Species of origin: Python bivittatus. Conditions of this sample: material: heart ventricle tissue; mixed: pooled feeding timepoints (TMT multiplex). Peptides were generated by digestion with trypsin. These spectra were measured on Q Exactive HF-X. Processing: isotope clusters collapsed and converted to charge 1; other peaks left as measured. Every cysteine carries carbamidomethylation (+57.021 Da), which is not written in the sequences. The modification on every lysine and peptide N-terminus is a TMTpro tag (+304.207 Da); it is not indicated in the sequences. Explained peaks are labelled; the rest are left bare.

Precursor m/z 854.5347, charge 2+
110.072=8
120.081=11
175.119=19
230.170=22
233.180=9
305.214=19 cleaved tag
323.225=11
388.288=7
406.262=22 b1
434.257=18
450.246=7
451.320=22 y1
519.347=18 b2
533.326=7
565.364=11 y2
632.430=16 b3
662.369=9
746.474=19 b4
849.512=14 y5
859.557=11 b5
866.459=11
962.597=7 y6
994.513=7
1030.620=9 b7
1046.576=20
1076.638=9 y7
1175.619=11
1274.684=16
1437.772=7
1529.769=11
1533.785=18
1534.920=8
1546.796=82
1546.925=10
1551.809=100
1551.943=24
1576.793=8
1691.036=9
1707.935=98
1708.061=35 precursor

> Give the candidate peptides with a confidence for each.
TILNLGNLNK 99%